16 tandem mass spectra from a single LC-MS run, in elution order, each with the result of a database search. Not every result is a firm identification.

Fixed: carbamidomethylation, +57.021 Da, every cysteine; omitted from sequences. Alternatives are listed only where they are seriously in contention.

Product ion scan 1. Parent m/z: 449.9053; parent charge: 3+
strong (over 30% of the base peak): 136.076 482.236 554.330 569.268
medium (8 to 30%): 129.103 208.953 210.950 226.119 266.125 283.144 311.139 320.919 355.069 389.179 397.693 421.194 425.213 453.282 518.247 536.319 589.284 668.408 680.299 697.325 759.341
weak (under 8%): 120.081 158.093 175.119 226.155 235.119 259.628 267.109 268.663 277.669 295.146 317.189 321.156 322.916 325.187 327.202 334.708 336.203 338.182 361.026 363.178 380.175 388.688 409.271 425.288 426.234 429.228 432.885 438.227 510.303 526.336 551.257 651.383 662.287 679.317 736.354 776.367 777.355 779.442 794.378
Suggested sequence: KPQVTPQSGSYR, probability 0.99
Chemical formula: C58H94N18O19; Theoretical neutral mass: 1346.6943 Da; Precursor mass error: -0.1 ppm; Cleavages seen: 9 of 11; Observed mass: 1346.694 Da
Identified fragments: 175.119 (y1), 338.182 (y2), 425.213 (y3), 482.236 (y4), 569.268 (y5), 697.325 (y6), 794.378 (y7), 397.693 (y7(2+)), 226.155 (b2), 453.282 (b4), 554.330 (b5), 277.669 (b5(2+)), 651.383 (b6), 779.442 (b7), 158.093 (y1-NH3), 321.156 (y2-NH3), 551.257 (y5-H2O), 679.317 (y6-H2O), 680.299 (y6-NH3), 776.367 (y7-H2O), 777.355 (y7-NH3), 388.688 (y7-H2O(2+)), 389.179 (y7-NH3(2+)), 336.203 (b3-H2O), 536.319 (b5-H2O), 268.663 (b5-H2O(2+)), 317.189 (b6-H2O(2+)), 425.288 (a4), 526.336 (a5), 226.119 (int. PQ), 325.187 (int. PQV), 426.234 (int. PQVT), 136.076 (Imm-Y)

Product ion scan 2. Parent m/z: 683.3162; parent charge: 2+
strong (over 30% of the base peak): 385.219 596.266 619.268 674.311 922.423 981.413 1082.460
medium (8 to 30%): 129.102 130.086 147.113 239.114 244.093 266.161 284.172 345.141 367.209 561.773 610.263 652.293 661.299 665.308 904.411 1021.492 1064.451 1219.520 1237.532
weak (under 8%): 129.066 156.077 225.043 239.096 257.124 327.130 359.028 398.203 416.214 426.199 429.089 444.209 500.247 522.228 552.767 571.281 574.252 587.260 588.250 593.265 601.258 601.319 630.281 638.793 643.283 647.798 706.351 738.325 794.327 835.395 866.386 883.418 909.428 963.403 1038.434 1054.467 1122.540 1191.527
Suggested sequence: AGDTVSEIADTHK with a sodium ion in place of a proton (+21.982 Da); the site is not settled, probability 0.90
Observed mass: 1364.618 Da
Identified fragments: 147.113 (y1), 284.172 (y2), 385.219 (y3), 500.247 (y4), 571.281 (y5), 835.395 (y7), 922.423 (y8), 1021.492 (y9), 1122.540 (y10), 561.773 (y10(2+)), 647.798 (y12(2+)), 129.066 (b2), 244.093 (b3), 345.141 (b4), 444.209 (b5), 866.386 (b9), 981.413 (b10), 1082.460 (b11), 1219.520 (b12), 610.263 (b12(2+)), 129.102 (y1-H2O), 130.086 (y1-NH3), 266.161 (y2-H2O), 367.209 (y3-H2O), 904.411 (y8-H2O), 552.767 (y10-H2O(2+)), 638.793 (y12-H2O(2+)), 327.130 (b4-H2O), 426.199 (b5-H2O), 963.403 (b10-H2O), 1064.451 (b11-H2O), 601.258 (b12-H2O(2+)), 416.214 (a5), 1054.467 (a11), 1191.527 (a12), 674.311 (precursor-H2O(2+)), 239.114 (int. TH)

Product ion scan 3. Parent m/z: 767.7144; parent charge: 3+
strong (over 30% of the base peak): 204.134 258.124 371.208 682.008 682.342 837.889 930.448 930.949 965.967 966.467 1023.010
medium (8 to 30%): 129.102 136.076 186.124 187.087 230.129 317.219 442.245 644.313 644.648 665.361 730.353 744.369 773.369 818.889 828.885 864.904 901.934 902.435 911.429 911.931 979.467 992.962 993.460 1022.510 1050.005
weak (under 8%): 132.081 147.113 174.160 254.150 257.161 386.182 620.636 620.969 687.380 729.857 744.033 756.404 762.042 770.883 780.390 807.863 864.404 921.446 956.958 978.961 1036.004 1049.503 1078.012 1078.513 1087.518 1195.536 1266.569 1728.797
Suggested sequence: AWIAGKESGGSYSARN(+0.98)GQYIGK, probability 0.98
Chemical formula: C101H153N29O33; Theoretical neutral mass: 2300.1186 Da; Precursor mass error: +1.2 ppm; Cleavages seen: 14 of 21; Observed mass: 2300.121 Da
Identified fragments: 147.113 (y1), 204.134 (y2), 317.219 (y3), 665.361 (y6), 780.390 (y7), 729.857 (y14(2+)), 773.369 (y15(2+)), 837.889 (y16(2+)), 901.934 (y17(2+)), 930.448 (y18(2+)), 965.967 (y19(2+)), 644.313 (y19(3+)), 1022.510 (y20(2+)), 682.008 (y20(3+)), 744.033 (y21(3+)), 258.124 (b2), 371.208 (b3), 442.245 (b4), 756.404 (b7), 818.889 (b16(2+)), 911.429 (b18(2+)), 992.962 (b19(2+)), 1049.503 (b20(2+)), 1078.012 (b21(2+)), 129.102 (y1-H2O), 186.124 (y2-H2O), 828.885 (y16-H2O(2+)), 921.446 (y18-H2O(2+)), 956.958 (y19-H2O(2+)), 230.129 (a2), 762.042 (precursor-NH3(3+)), 257.161 (int. AGK), 136.076 (Imm-Y), 644.648 (y19(3+) iso1), 682.342 (y20(3+) iso1), 730.353 (y14(2+) iso1), 744.369 (y21(3+) iso1), 902.435 (y17(2+) iso1), 911.931 (b18(2+) iso1), 930.949 (y18(2+) iso1), 966.467 (y19(2+) iso1), 993.460 (b19(2+) iso1), 1023.010 (y20(2+) iso1), 1050.005 (b20(2+) iso1), 1078.513 (b21(2+) iso1)

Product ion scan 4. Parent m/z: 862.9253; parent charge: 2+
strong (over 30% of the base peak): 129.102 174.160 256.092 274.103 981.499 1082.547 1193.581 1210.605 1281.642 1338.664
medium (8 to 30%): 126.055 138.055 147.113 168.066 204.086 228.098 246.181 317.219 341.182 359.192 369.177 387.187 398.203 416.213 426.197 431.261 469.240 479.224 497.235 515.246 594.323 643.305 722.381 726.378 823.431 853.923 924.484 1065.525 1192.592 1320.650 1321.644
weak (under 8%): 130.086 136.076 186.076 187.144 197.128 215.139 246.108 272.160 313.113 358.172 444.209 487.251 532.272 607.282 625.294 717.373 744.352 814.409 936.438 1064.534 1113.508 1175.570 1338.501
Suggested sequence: N(+0.98)GTLGAQTGTTQYNAVK, probability 0.99
Chemical formula: C72H117N21O28; Theoretical neutral mass: 1723.8377 Da; Precursor mass error: -1.0 ppm; Cleavages seen: 14 of 16; Observed mass: 1723.836 Da
Identified fragments: 147.113 (y1), 246.181 (y2), 317.219 (y3), 431.261 (y4), 594.323 (y5), 722.381 (y6), 823.431 (y7), 924.484 (y8), 981.499 (y9), 1082.547 (y10), 1210.605 (y11), 1281.642 (y12), 1338.664 (y13), 726.378 (y14(2+)), 274.103 (b3), 387.187 (b4), 444.209 (b5), 515.246 (b6), 643.305 (b7), 744.352 (b8), 129.102 (y1-H2O), 130.086 (y1-NH3), 1064.534 (y10-H2O), 1065.525 (y10-NH3), 1192.592 (y11-H2O), 1193.581 (y11-NH3), 1320.650 (y13-H2O), 1321.644 (y13-NH3), 717.373 (y14-H2O(2+)), 256.092 (b3-H2O), 369.177 (b4-H2O), 426.197 (b5-H2O), 497.235 (b6-H2O), 625.294 (b7-H2O), 1113.508 (b12-H2O), 246.108 (a3), 359.192 (a4), 416.213 (a5), 487.251 (a6), 853.923 (precursor-H2O(2+)), 187.144 (int. TL-CO), 197.128 (int. TL-H2O), 215.139 (int. TL), 272.160 (int. GTL), 358.172 (int. GAQT), 136.076 (Imm-Y)

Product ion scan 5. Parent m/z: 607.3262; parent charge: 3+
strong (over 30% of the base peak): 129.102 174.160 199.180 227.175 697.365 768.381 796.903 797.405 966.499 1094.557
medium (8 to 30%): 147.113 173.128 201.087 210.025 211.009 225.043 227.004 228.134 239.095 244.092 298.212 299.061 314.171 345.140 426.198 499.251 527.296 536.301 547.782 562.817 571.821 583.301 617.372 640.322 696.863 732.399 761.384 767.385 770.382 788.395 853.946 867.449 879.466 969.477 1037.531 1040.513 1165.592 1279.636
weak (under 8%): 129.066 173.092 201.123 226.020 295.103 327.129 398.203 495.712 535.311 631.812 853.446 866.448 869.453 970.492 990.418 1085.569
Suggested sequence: IIAELNAGASFDSQVRK as its M+1 isotope, probability 0.90
Chemical formula: C79H131N23O26; Theoretical neutral mass: 1817.9636 Da; Cleavages seen: 13 of 16; Observed mass: 1818.957 Da (M+1 peak)
Identified fragments: 147.113 (y1), 617.372 (y5), 732.399 (y6), 879.466 (y7), 966.499 (y8), 1037.531 (y9), 1094.557 (y10), 547.782 (y10(2+)), 1165.592 (y11), 583.301 (y11(2+)), 1279.636 (y12), 640.322 (y12(2+)), 696.863 (y13(2+)), 761.384 (y14(2+)), 796.903 (y15(2+)), 853.446 (y16(2+)), 227.175 (b2), 298.212 (b3), 129.102 (y1-H2O), 631.812 (y12-NH3(2+)), 788.395 (y15-NH3(2+)), 199.180 (a2), 129.066 (int. AG), 173.092 (int. AE-CO), 201.087 (int. AE), 228.134 (int. LN), 314.171 (int. IAE), 697.365 (y13(2+) iso1), 797.405 (y15(2+) iso1), 853.946 (y16(2+) iso1)

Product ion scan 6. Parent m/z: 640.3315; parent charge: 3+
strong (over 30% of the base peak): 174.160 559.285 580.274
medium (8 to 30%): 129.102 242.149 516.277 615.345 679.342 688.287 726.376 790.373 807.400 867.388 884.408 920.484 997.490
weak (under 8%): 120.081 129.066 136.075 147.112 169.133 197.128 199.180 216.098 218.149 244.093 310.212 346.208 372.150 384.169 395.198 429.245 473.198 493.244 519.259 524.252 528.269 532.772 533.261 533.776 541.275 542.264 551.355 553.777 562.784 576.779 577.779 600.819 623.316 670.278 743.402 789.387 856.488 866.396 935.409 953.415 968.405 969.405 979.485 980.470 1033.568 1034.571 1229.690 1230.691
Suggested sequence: GAQDTNTPVIIQVSM(+15.99)GAAK as its M+2 isotope, probability 0.99
Chemical formula: C80H137N23O29S; Theoretical neutral mass: 1915.9673 Da; Cleavages seen: 13 of 18; Observed mass: 1917.973 Da (M+2 peak)
Identified fragments: 147.112 (y1), 218.149 (y2), 346.208 (y4), 493.244 (y5), 580.274 (y6), 679.342 (y7), 807.400 (y8), 920.484 (y9), 1033.568 (y10), 1229.690 (y12), 615.345 (y12(2+)), 129.066 (b2), 372.150 (b4), 473.198 (b5), 688.287 (b7), 884.408 (b9), 997.490 (b10), 129.102 (y1-H2O), 429.245 (y5-CH4SO), 516.277 (y6-CH4SO), 743.402 (y8-CH4SO), 789.387 (y8-H2O), 790.373 (y8-NH3), 395.198 (y8-H2O(2+)), 856.488 (y9-CH4SO), 670.278 (b7-H2O), 866.396 (b9-H2O), 867.388 (b9-NH3), 979.485 (b10-H2O), 980.470 (b10-NH3), 310.212 (int. PVI), 551.355 (int. PVIIQ), 1034.571 (y10 iso1), 1230.691 (y12 iso1)

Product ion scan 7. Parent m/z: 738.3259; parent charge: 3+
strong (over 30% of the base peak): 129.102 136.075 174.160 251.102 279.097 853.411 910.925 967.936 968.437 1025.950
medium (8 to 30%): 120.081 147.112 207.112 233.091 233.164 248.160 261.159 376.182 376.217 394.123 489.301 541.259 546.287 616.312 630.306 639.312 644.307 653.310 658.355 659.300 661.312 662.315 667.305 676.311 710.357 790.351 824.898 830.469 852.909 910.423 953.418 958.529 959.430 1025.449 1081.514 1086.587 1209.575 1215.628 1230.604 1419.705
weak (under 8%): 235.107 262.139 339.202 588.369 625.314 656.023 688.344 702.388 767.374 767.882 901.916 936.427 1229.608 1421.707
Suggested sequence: YDDN(+0.98)GNNPIQKYEDGLNDK, probability 0.65; else YDDNGN(+0.98)NPIQKYEDGLNDK, probability 0.20; else YDDNGNN(+0.98)PIQKYEDGLNDK, probability 0.10
Observed mass: 2211.956 Da
Identified fragments under the best match: 147.112 (y1), 262.139 (y2), 376.182 (y3), 546.287 (y5), 661.312 (y6), 790.351 (y7), 953.418 (y8), 1081.514 (y9), 541.259 (y9(2+)), 1209.575 (y10), 1419.705 (y12), 710.357 (y12(2+)), 767.374 (y13(2+)), 852.909 (y15(2+)), 910.423 (y16(2+)), 967.936 (y17(2+)), 1025.449 (y18(2+)), 279.097 (b2), 394.123 (b3), 129.102 (y1-H2O), 901.916 (y16-NH3(2+)), 959.430 (y17-NH3(2+)), 251.102 (a2), 339.202 (int. PIQ), 136.075 (Imm-Y), 767.882 (y13(2+) iso1), 853.411 (y15(2+) iso1), 910.925 (y16(2+) iso1), 968.437 (y17(2+) iso1), 1025.950 (y18(2+) iso1)

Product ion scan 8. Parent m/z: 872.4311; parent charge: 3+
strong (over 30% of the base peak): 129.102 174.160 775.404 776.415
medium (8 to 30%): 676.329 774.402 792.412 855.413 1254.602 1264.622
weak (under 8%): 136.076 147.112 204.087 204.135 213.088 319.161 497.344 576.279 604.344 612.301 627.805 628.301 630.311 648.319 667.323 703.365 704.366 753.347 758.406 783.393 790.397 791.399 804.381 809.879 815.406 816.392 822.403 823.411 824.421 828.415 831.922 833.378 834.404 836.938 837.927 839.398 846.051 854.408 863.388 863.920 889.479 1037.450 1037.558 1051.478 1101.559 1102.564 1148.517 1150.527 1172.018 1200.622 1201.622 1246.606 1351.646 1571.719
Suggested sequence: KGVLVM(+15.99)GTSPDYPPYEFQATVN(+0.98)GK, probability 0.85; else something unlisted, probability 0.15
Chemical formula: C118H179N27O38S; Theoretical neutral mass: 2614.2625 Da; Precursor mass error: +3.4 ppm; Cleavages seen: 8 of 23; Observed mass: 2614.271 Da
Identified fragments: 147.112 (y1), 204.135 (y2), 319.161 (y3), 1254.602 (y11), 627.805 (y11(2+)), 1351.646 (y12), 676.329 (y12(2+)), 497.344 (b5), 889.479 (b9), 1101.559 (b11), 1264.622 (b12), 129.102 (y1-H2O), 667.323 (y12-H2O(2+)), 1037.558 (b11-CH4SO), 1200.622 (b12-CH4SO), 1246.606 (b12-H2O), 136.076 (Imm-Y), 1102.564 (b11 iso1), 1201.622 (b12-CH4SO iso1)

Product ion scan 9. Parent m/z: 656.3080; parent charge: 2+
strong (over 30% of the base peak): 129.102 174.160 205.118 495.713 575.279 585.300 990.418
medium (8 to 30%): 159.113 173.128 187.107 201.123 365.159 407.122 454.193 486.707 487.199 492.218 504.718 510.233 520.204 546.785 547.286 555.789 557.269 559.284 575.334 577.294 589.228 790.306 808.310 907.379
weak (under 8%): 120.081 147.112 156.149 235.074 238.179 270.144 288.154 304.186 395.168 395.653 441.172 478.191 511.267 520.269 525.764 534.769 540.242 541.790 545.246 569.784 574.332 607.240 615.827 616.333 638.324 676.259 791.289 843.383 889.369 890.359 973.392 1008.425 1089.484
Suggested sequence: M(+15.99)SGDLSSNVTVSV, probability 0.99
Chemical formula: C52H90N14O23S; Theoretical neutral mass: 1310.6024 Da; Precursor mass error: -0.7 ppm; Cleavages seen: 8 of 12; Observed mass: 1310.601 Da
Identified fragments: 205.118 (y2), 304.186 (y3), 235.074 (b2), 407.122 (b4), 520.204 (b5), 607.240 (b6), 808.310 (b8), 907.379 (b9), 1008.425 (b10), 187.107 (y2-H2O), 589.228 (b6-H2O), 676.259 (b7-H2O), 790.306 (b8-H2O), 791.289 (b8-NH3), 843.383 (b9-CH4SO), 889.369 (b9-H2O), 890.359 (b9-NH3), 990.418 (b10-H2O), 1089.484 (b11-H2O), 270.144 (int. LSS-H2O), 288.154 (int. LSS)

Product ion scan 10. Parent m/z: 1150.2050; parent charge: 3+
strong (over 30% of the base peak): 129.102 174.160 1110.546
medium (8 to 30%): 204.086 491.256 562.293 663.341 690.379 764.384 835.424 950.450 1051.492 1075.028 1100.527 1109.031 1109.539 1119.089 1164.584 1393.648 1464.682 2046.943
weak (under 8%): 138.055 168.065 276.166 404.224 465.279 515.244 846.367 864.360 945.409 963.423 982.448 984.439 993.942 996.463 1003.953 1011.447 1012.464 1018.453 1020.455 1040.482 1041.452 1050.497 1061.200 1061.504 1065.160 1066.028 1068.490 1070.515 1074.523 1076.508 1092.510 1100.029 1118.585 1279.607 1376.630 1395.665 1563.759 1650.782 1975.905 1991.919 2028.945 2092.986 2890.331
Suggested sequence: TATTSADTDVLNTETTSSSVANDLTDATTASQTR as its M+2 isotope, probability 0.98
Chemical formula: C136H228N40O64; Theoretical neutral mass: 3445.5816 Da; Cleavages seen: 18 of 33; Observed mass: 3447.593 Da (M+2 peak)
Identified fragments: 276.166 (y2), 404.224 (y3), 491.256 (y4), 562.293 (y5), 663.341 (y6), 764.384 (y7), 835.424 (y8), 950.450 (y9), 1051.492 (y10), 1164.584 (y11), 1279.607 (y12), 1393.648 (y13), 1464.682 (y14), 1563.759 (y15), 1650.782 (y16), 864.360 (b9), 963.423 (b10), 1076.508 (b11), 1376.630 (y13-NH3), 515.244 (b6-H2O), 945.409 (b10-H2O)

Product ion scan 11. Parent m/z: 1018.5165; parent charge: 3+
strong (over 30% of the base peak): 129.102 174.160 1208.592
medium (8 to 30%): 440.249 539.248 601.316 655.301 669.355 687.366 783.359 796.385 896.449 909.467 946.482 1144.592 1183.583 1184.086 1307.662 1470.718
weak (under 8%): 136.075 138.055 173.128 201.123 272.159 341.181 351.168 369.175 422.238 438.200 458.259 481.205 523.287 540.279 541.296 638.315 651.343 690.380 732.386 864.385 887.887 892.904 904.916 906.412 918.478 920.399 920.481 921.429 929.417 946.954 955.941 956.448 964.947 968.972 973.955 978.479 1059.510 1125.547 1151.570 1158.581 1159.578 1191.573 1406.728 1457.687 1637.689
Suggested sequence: TVASVTQPGGSQIDQLYVGNQLGTVTSGM(+15.99)K as its M+1 isotope, probability 0.90
Chemical formula: C129H214N36O47S; Theoretical neutral mass: 3051.5183 Da; Cleavages seen: 14 of 29; Observed mass: 3052.528 Da (M+1 peak)
Identified fragments: 351.168 (y3), 438.200 (y4), 539.248 (y5), 638.315 (y6), 796.385 (y8), 909.467 (y9), 1151.570 (y11), 1208.592 (y12), 1307.662 (y13), 1470.718 (y14), 1183.583 (y23(2+)), 201.123 (b2), 272.159 (b3), 458.259 (b5), 687.366 (b7), 129.102 (y1-H2O), 732.386 (y8-CH4SO), 1144.592 (y12-CH4SO), 1191.573 (y12-NH3), 1406.728 (y14-CH4SO), 341.181 (b4-H2O), 440.249 (b5-H2O), 541.296 (b6-H2O), 669.355 (b7-H2O), 173.128 (a2), 540.279 (int. PGGSQI), 136.075 (Imm-Y), 1184.086 (y23(2+) iso1)

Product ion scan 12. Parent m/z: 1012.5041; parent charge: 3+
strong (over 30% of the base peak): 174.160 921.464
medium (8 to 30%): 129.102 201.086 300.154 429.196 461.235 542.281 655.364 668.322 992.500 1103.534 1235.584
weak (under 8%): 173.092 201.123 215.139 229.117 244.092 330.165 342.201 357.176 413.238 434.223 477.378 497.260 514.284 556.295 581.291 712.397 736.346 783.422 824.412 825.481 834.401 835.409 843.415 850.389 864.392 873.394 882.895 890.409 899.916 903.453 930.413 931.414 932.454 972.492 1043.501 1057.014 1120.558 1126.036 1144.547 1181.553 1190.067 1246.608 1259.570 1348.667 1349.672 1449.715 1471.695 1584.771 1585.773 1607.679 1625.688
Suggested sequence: AEVELIQDDTNKDITLDQAPGVSFGTEK as its M+2 isotope, probability 0.99
Chemical formula: C130H209N33O50; Theoretical neutral mass: 3032.4826 Da; Cleavages seen: 17 of 27; Observed mass: 3034.490 Da (M+2 peak)
Identified fragments: 434.223 (y4), 581.291 (y5), 668.322 (y6), 824.412 (y8), 921.464 (y9), 461.235 (y9(2+)), 992.500 (y10), 1120.558 (y11), 1235.584 (y12), 1348.667 (y13), 1449.715 (y14), 1126.036 (y21(2+)), 1190.067 (y22(2+)), 1246.608 (y23(2+)), 201.086 (b2), 300.154 (b3), 429.196 (b4), 542.281 (b5), 655.364 (b6), 783.422 (b7), 1471.695 (b13), 736.346 (b13(2+)), 1584.771 (b14), 843.415 (b15(2+)), 1057.014 (b19(2+)), 129.102 (y1-H2O), 1103.534 (y11-NH3), 1181.553 (y22-NH3(2+)), 834.401 (b15-H2O(2+)), 173.092 (a2), 514.284 (a5), 201.123 (int. EV-CO), 215.139 (int. IT), 229.117 (int. EV), 244.092 (int. QD), 330.165 (int. DIT), 342.201 (int. VEL), 357.176 (int. IQD), 1349.672 (y13 iso1), 1585.773 (b14 iso1)

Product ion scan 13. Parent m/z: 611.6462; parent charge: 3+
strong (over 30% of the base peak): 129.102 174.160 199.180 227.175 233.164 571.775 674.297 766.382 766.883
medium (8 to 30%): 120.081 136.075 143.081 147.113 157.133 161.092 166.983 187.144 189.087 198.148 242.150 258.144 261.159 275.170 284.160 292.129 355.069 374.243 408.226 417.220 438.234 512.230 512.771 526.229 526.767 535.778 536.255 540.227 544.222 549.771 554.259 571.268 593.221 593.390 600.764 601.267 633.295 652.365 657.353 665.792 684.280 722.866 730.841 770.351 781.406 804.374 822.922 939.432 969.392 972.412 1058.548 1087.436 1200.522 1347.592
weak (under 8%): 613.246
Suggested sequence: STLSSADIAALETIYQK with a sodium ion in place of a proton (+21.982 Da) (unlocalised), probability 0.90
Observed mass: 1831.917 Da
Identified fragments: 147.113 (y1), 275.170 (y2), 438.234 (y3), 652.365 (y5), 781.406 (y6), 722.866 (y13(2+)), 766.382 (y14(2+)), 822.922 (y15(2+)), 189.087 (b2), 684.280 (b7), 939.432 (b10), 129.102 (y1-H2O), 258.144 (y2-NH3), 284.160 (b3-H2O), 161.092 (a2), 136.075 (Imm-Y), 766.883 (y14(2+) iso1)

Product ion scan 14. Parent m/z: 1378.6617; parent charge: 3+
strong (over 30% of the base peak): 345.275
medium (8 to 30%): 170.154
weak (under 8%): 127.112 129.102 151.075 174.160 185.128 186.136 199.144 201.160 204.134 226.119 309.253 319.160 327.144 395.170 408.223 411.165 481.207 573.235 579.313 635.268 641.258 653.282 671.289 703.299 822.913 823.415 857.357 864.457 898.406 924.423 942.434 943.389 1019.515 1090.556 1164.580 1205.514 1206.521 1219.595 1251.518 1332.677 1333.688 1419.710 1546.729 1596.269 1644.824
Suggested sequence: AYLGSTWYPGGPLNTNIGSVM(+15.99)YEPQSIEAPQNTFIDGK as its M+2 isotope, probability 0.70; else AYLGSTWYPGGPLNTN(+0.98)IGSVM(+15.99)YEPQSIEAPQNTFIDGK as its M+1 isotope, probability 0.10; else AYLGSTWYPGGPLN(+0.98)TNIGSVM(+15.99)YEPQSIEAPQNTFIDGK as its M+1 isotope, probability 0.10
Observed mass: 4132.963 Da (M+2 peak)
Identified fragments under the best match: 204.134 (y2), 319.160 (y3), 579.313 (y5), 1019.515 (y9), 1090.556 (y10), 1219.595 (y11), 1332.677 (y12), 1419.710 (y13), 1644.824 (y15), 822.913 (y15(2+)), 942.434 (b8), 129.102 (y1-H2O), 924.423 (b8-H2O), 823.415 (y15(2+) iso1), 1333.688 (y12 iso1)

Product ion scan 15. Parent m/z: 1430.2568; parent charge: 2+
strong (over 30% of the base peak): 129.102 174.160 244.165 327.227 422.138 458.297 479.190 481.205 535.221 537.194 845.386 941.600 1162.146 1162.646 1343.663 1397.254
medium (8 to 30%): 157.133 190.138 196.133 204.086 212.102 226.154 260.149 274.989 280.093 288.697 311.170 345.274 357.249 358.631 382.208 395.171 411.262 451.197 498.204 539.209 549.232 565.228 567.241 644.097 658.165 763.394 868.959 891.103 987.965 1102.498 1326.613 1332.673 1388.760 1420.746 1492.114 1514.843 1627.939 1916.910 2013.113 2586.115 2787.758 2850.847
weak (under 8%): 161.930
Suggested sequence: QYMLPN(+0.98)VAADKITASQADGVLTITLPK, probability 0.70; else QYMLPNVAADKITASQADGVLTITLPK as its M+1 isotope, probability 0.15; else something unlisted, probability 0.15
Observed mass: 2858.499 Da
Identified fragments under the best match: 244.165 (y2), 357.249 (y3), 458.297 (y4), 941.600 (y9), 1514.843 (y15), 1627.939 (y16), 2013.113 (y20), 1162.646 (y23(2+)), 129.102 (y1-H2O), 226.154 (y2-H2O), 395.171 (a3)

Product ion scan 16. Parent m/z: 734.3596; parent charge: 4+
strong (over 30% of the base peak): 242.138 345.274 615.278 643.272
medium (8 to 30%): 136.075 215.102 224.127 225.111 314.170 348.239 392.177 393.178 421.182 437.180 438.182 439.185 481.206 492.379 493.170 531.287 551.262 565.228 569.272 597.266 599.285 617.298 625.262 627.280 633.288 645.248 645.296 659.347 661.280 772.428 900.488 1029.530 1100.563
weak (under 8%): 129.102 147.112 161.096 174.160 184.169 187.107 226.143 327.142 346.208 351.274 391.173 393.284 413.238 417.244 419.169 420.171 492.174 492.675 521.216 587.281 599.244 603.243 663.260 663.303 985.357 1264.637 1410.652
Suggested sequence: VDVVTGATESSNTFIM(+15.99)YAEQLQNAAQK as its M+3 isotope, probability 0.98
Chemical formula: C125H199N33O46S; Theoretical neutral mass: 2930.3968 Da; Cleavages seen: 13 of 26; Observed mass: 2933.409 Da (M+3 peak)
Identified fragments: 147.112 (y1), 346.208 (y3), 417.244 (y4), 531.287 (y5), 659.347 (y6), 772.428 (y7), 900.488 (y8), 1029.530 (y9), 1100.563 (y10), 1410.652 (y12), 215.102 (b2), 314.170 (b3), 413.238 (b4), 129.102 (y1-H2O), 187.107 (a2), 136.075 (Imm-Y)

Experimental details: Proteins carried in extracellular vesicles of the probiotic Lactiplantibacillus plantarum PCM 2675 were identified by shotgun proteomics. Vesicles were isolated from cells grown on MRS agar, and two biological replicates were analysed; there is no comparison group in this dataset. The sample: organism: Lactiplantibacillus plantarum; strain: PCM 2675; material: extracellular vesicles; medium: MRS agar. Cleavage enzyme: trypsin. Data were collected on Q Exactive HF.